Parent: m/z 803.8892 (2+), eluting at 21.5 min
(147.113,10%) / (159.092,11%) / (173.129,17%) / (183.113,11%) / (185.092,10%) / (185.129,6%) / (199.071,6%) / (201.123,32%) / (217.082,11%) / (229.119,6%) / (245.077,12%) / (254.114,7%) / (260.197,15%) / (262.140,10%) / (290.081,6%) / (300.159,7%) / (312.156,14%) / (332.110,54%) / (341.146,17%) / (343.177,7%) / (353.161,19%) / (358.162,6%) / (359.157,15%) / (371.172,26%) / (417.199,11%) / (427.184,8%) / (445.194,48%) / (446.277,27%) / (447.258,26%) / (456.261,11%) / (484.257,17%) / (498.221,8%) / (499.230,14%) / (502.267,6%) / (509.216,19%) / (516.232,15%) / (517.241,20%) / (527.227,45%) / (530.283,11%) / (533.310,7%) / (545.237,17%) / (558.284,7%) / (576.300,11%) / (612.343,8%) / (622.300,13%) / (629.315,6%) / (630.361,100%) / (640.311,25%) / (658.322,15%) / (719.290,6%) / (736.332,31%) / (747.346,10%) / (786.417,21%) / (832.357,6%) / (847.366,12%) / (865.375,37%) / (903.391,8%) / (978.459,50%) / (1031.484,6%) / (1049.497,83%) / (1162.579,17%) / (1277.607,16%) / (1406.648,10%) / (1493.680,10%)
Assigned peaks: {"147.113": "y1", "262.140": "y2", "447.258": "y4", "576.300": "y5", "736.332": "y6", "865.375": "y7", "978.459": "y8", "1049.497": "y9", "1162.579": "y10", "1277.607": "y11", "1406.648": "y12", "1493.680": "y13", "747.346": "y13(2+)", "201.123": "b2", "445.194": "b4", "558.284": "b5", "629.315": "b6", "1031.484": "b9", "847.366": "y7-18", "183.113": "b2-18", "312.156": "b3-18", "427.184": "b4-18", "173.129": "a2", "417.199": "a4", "530.283": "a5", "185.129": "internal IA", "199.071": "internal SE-18", "217.082": "internal SE", "229.119": "internal DI", "245.077": "internal ED", "290.081": "internal EC[+57.0215]", "332.110": "internal SED", "358.162": "internal EDI"}
Peptide matches:
* ISEDIALEC[+57.0215]EGKDK, probability 99%
Modifications: carbamidomethylation on C9; Precursor mass error: +5.1 ppm; Explained intensity: 53%; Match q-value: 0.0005; Termini: one end was not made by the enzyme; Order taken from the database: G11-K12

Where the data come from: Organism(s): Arabidopsis thaliana. Label-free proteomics of Arabidopsis seedlings overexpressing AtYchF1 or AtRPS7 in their respective knockdown mutant backgrounds. Lines expressing interaction-deficient mutant forms are included to assess the functional significance of the YchF1–RPS7 interaction, with Columbia wild type as a control. enzyme=trypsin. Measured on Orbitrap Fusion Lumos (HCD).